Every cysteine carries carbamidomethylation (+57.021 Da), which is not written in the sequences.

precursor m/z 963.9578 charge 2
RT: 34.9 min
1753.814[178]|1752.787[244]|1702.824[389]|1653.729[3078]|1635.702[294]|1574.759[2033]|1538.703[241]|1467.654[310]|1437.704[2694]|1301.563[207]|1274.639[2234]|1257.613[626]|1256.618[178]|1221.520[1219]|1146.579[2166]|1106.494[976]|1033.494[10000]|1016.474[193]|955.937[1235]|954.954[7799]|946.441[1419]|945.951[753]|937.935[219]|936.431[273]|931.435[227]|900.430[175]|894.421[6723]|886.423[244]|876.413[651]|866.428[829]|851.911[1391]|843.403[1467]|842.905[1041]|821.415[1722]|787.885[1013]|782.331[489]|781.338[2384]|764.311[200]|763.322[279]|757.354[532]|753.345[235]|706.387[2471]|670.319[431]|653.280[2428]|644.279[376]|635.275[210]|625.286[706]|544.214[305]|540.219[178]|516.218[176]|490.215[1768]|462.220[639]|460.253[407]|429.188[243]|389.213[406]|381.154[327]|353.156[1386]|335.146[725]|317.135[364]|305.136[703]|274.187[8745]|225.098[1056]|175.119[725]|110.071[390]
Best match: HSQHYQIPDDFVADVR
Chance of being right: 0.99
Lower-ranked matches: n/a
Modified residues: none; Chemical formula: C85H123N25O27; Calculated monoisotopic mass: 1925.9020 Da; Precursor mass error: -0.5 ppm; Bonds covered: 12 of 15; Observed mass: 1925.901 Da
Labelled peaks: 175.12 [y1], 274.19 [y2], 389.21 [y3], 460.25 [y4], 706.39 [y6], 821.42 [y7], 1033.49 [y9], 1146.58 [y10], 1274.64 [y11], 1437.70 [y12], 1574.76 [y13], 787.89 [y13 2+], 1702.82 [y14], 851.91 [y14 2+], 225.10 [b2], 353.16 [b3], 490.22 [b4], 653.28 [b5], 781.34 [b6], 894.42 [b7], 1106.49 [b9], 1221.52 [b10], 1467.65 [b12], 1538.70 [b13], 1653.73 [b14], 1752.79 [b15], 1016.47 [y9-NH3], 1256.62 [y11-H2O], 1257.61 [y11-NH3], 842.91 [y14-H2O 2+], 843.40 [y14-NH3 2+], 886.42 [y15-H2O 2+], 335.15 [b3-H2O], 635.28 [b5-H2O], 763.32 [b6-H2O], 764.31 [b6-NH3], 876.41 [b7-H2O], 1635.70 [b14-H2O], 462.22 [a4], 625.29 [a5], 753.35 [a6], 866.43 [a7], 954.95 [precursor-H2O 2+], 429.19 [internal-QHY], 516.22 [internal-SQHY], 110.07 [immonium H]

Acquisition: The sample: run type: standard. Peptides were fragmented with HCD. These are synthetic peptides, not a digest.